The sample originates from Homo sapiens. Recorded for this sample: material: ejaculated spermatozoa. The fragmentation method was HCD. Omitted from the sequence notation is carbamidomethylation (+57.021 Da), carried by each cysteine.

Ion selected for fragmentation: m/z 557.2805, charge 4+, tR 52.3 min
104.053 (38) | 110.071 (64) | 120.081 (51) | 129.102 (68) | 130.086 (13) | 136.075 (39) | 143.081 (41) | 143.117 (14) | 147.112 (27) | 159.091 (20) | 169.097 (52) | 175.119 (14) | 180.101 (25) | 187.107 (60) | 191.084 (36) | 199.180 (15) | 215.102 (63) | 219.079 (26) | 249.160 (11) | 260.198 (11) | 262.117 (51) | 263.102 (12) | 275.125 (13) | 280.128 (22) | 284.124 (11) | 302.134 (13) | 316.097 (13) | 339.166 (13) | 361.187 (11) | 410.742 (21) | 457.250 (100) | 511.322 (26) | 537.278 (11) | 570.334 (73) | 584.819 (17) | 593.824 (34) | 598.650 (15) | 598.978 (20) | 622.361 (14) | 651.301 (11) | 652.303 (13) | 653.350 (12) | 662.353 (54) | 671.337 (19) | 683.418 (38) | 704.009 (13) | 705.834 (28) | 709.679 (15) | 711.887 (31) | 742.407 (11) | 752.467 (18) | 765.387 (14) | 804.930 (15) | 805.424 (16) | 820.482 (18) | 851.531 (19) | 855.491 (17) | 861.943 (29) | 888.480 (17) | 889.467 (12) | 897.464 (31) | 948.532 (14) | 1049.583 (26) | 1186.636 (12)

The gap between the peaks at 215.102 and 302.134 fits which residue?
The spacing comes out at 87.032. That corresponds to serine (S), residue mass 87.032.

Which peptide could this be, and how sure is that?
{"VDSMANWVHHTQHILPQGR": "99%"}

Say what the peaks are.
- imm. M, 104.053
- imm. H, 110.071
- imm. W, 159.091
- y1+, 175.119
- a2+, 187.107
- int. SM-CO, 191.084
- b2+, 215.102
- int. SM, 219.079
- int. HH, 275.125
- b3-H2O+, 284.124
- b3+, 302.134
- y7++, 410.742
- y4+, 457.250
- y5+, 570.334
- y10-H2O++, 584.819
- y10++, 593.824
- y15+++, 598.650
- y15+++ 13C, 598.978
- y11-H2O++, 653.350
- y11++, 662.353
- y17+++, 671.337
- y6+, 683.418
- y18+++, 709.679
- y12++, 711.887
- y13++, 804.930
- y13++ 13C, 805.424
- y7+, 820.482
- y14++, 861.943
- y15++, 897.464
- y8+, 948.532
- y9+, 1049.583
- y10+, 1186.636

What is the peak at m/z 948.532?
m/z 948.532 corresponds to y8+, i.e. the last 8 residues (QHILPQGR), charge 1+.

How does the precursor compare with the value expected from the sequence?
theoretical_mz=557.2801; error=+0.7 ppm.

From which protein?
Radial spoke head protein 6 homolog A (RSPH6A, Q9H0K4), residues 535 to 553.